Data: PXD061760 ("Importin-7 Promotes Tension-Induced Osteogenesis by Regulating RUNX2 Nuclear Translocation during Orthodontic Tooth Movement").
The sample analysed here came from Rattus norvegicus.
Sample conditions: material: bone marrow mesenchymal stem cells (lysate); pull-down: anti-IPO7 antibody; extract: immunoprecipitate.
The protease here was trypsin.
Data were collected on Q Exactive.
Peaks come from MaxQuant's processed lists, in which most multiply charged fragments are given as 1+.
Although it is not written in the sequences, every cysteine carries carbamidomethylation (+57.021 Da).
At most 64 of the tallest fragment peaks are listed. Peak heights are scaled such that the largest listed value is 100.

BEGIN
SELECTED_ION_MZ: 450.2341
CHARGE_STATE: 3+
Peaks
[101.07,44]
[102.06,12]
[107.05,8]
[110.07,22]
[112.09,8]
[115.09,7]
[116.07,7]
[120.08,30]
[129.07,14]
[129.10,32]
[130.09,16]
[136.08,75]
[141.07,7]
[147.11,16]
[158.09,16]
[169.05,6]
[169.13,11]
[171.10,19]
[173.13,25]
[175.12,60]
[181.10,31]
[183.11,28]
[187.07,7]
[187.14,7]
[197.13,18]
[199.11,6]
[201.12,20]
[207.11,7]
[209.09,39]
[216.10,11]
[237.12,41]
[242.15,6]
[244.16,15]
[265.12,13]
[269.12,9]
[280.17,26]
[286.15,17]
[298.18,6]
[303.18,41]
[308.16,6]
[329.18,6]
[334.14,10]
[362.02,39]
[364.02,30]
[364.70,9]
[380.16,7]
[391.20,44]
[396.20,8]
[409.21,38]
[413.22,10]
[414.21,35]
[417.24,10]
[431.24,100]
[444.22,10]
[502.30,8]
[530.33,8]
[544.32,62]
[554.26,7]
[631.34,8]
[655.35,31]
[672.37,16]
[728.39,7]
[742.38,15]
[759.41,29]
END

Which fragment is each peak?
101.07: Q immonium
102.06: a1
112.09: R-NH3 immonium
136.08: Y immonium
158.09: y1-NH3
169.13: int PV-CO
173.13: int VT-CO
175.12: y1
183.11: int VT-H2O
197.13: int PV
199.11: a2
201.12: int VT
209.09: b2-H2O
216.10: int SQ
237.12: int TY-CO
242.15: int QL
265.12: int TY
286.15: y2-NH3
298.18: a3
303.18: y2
308.16: b3-H2O
329.18: int SQL
409.21: b4-H2O
413.22: y3-H2O
414.21: y3-NH3
431.24: y3
544.32: y4
655.35: y5-NH3
672.37: y5
742.38: y6-NH3
759.41: y6

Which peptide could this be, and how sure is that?
#1 EPVTYSQLQQR - almost certain, 99%